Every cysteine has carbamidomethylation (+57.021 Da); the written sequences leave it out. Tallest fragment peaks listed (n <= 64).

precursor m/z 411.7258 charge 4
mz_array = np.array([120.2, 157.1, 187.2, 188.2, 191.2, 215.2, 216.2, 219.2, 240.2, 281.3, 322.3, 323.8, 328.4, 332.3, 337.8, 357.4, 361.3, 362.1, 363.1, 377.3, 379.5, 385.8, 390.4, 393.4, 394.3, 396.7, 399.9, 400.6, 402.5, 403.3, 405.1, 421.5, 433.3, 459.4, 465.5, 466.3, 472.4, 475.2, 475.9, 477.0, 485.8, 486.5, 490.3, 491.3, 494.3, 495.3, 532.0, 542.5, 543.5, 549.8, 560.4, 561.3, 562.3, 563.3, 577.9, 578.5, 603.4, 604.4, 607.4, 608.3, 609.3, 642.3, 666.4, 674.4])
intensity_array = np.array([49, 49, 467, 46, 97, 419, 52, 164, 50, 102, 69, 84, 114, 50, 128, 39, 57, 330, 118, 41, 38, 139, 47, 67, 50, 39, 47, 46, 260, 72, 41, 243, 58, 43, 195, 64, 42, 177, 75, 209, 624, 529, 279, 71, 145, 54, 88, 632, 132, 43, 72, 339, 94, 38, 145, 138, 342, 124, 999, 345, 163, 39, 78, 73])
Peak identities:
357.4: y3 +PLK
421.5: y7++
485.8: y8++ +E
542.5: y9++ +L
362.1: y9+++
577.9: y10++ +A
385.8: y10+++
361.3: b3 +KTM
490.3: b4 +E
561.3: b5 +A
674.4: b6 +L
337.8: b6++
402.5: b7++ +E
475.9: b8++ +F
477.0: y8-H2O++
281.3: b5++ or y7+++
491.3: b4 iso1
562.3: b5 iso1
Ranking:
* KTMEALEFHTVPLK (prob. 99%)
Modified residues: none
Calculated monoisotopic mass: 1642.8753 Da
Mass error: -0.7 ppm
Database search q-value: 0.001
Species: Rattus norvegicus
Neutral mass: 1642.874 Da

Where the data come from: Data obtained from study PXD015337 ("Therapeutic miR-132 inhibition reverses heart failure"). The sample comes from Rattus norvegicus. Sample conditions: material: neonatal rat cardiomyocytes, membrane protein fraction. Cleaved with trypsin. The measurements were made on Orbitrap Fusion Lumos. MS2 resolution: low (0.5 m/z tolerance).